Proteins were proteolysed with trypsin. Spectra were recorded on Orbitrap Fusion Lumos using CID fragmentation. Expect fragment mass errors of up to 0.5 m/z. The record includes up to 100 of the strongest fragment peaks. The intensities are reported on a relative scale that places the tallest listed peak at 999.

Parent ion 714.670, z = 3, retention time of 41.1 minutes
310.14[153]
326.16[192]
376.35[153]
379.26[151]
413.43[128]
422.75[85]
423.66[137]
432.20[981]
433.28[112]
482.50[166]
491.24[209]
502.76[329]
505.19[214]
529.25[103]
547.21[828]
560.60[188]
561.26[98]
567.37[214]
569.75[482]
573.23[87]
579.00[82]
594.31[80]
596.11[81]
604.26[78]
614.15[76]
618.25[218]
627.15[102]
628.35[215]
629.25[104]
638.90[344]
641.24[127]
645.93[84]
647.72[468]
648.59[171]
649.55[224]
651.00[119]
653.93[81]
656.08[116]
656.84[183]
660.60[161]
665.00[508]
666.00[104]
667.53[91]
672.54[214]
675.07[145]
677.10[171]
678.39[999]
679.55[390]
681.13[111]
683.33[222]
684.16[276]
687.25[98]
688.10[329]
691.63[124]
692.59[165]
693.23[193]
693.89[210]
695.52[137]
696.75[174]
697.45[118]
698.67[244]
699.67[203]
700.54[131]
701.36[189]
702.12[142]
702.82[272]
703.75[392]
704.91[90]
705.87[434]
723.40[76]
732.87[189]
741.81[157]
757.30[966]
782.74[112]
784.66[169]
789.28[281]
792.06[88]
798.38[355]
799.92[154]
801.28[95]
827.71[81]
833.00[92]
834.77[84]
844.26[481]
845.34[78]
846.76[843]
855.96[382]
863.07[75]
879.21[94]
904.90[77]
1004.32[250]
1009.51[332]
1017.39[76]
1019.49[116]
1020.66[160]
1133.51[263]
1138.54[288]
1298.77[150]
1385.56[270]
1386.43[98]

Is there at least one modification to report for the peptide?
Yes, the following: a TMT 6/10/11-plex tag on the N-terminus, carbamidomethylation on C10 and carbamidomethylation on C16.

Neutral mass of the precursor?
By the relation M = (m/z − 1.00728) × 3, M is 2140.988 Da.

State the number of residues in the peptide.
A total of 17 residues.

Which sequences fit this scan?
{"[+229.1629]-LGFAGNGYEC[+57.0215]SPIDPC[+57.0215]R": "confident"}

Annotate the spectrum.
ion	m/z
y3 +PC[+57.0215]R	432.20
y4 +D	547.21
y6 +PI	757.30
y7 +S	844.26
y8 +C[+57.0215]	1004.32
y8++	502.76
y9 +E	1133.51
y9++	567.37
b4	618.25
b8	1009.51
b8++	505.19
b9 +E	1138.54
b9++	569.75
b11 +C[+57.0215]S	1385.56
b11++	693.23
b12++ +P	741.81
b14++ +ID	855.96
b15++ +P	904.90
y15-H2O++	863.07
b3-H2O or y4-H2O	529.25
y14++ or b13++	798.38
y3 iso1	433.28
y7 iso1	845.34
b11 iso1	1386.43